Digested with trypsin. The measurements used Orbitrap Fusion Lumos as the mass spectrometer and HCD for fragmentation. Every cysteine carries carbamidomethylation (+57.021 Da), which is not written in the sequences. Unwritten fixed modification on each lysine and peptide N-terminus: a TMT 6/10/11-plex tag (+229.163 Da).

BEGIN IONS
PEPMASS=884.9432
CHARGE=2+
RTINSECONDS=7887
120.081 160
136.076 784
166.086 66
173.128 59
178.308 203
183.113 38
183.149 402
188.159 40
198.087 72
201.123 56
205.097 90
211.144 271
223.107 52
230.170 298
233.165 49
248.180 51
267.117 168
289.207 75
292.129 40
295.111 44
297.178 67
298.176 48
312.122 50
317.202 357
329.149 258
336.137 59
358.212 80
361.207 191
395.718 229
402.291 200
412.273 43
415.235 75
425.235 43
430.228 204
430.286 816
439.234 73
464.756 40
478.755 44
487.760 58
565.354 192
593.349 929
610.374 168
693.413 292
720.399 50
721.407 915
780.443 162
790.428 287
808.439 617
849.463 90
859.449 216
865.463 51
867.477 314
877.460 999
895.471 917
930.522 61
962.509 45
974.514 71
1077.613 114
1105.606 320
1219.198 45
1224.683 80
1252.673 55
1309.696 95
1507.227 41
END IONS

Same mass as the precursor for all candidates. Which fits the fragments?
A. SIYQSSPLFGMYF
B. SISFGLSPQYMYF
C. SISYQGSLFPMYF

Choose A, SIYQSSPLFGMYF. A count of matched b and y ions gives 11 for A, 6 for B and 7 for C.

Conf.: very strong, 99%
Marked peaks:
ion	m/z
immonium F	120.081
immonium Y	136.076
y1	166.086
int. PL-CO	183.149
int. FG	205.097
int. PL	211.144
cleaved tag	230.170
int. MY-CO	267.117
a1	289.207
int. YQ	292.129
int. MY	295.111
int. SPL	298.176
b1	317.202
y2	329.149
int. FGM	336.137
int. PLF	358.212
a2	402.291
b2-H2O	412.273
int. PLFG	415.235
b2	430.286
a3	565.354
b3	593.349
a4	693.413
b4	721.407
a5	780.443
b5-H2O	790.428
b5	808.439
a6	867.477
b6-H2O	877.460
b6	895.471
b7-H2O	974.514
a8	1077.613
b8	1105.606
a9	1224.683
b9	1252.673
b10	1309.696